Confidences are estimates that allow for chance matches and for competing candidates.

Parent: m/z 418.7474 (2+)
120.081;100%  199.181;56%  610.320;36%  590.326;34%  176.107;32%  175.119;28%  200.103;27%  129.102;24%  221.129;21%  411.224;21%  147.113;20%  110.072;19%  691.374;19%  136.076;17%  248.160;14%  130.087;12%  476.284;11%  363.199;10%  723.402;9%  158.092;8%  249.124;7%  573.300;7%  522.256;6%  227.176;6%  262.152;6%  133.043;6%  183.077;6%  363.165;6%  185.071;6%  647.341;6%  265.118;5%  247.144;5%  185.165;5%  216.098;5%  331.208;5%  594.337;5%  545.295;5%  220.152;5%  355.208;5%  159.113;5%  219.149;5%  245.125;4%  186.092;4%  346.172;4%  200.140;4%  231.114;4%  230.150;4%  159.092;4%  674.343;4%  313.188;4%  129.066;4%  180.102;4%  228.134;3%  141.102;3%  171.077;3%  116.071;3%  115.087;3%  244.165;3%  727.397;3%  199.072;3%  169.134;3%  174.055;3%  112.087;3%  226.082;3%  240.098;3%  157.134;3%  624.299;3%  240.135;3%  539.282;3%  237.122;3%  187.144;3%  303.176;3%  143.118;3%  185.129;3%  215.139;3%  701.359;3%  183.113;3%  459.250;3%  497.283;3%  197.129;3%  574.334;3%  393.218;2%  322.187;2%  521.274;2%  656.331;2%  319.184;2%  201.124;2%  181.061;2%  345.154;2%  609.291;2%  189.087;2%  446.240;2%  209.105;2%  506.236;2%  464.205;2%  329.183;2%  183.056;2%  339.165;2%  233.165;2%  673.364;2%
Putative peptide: LIAQYTK (near certain)
Modifications: none | Molecular formula: C39H65N9O11 | Monoisotopic mass: 835.4804 Da | Error: -0.1 ppm | Cleavages seen: 6 of 6 | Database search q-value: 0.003 | Observed mass: 835.480 Da | Peptide ends: one end was not made by the enzyme
Ion assignments: a2 (199.181), y5 (610.320), y1-H2O (129.102), y3 (411.224), y1 (147.113), imm. Y (136.076), y2 (248.160), y1-NH3 (130.087), y6 (723.402), y4-NH3 (522.256), b2 (227.176), internal-AQY (363.165), y2-H2O (230.150), internal-IAQ (313.188), y4 (539.282), y4-H2O (521.274)

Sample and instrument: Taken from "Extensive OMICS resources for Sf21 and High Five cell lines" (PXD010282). The study's record names Spodoptera frugiperda and Trichoplusia ni. Recorded for this sample: strain: Sf21; material: cells; extract: tryptic peptides, high pH reversed-phase prefractionated; method: MaxQuant Andromeda peak list, HCD FTMS. Digestion enzyme: trypsin. Peaks come from MaxQuant's processed lists, in which most multiply charged fragments are given as 1+.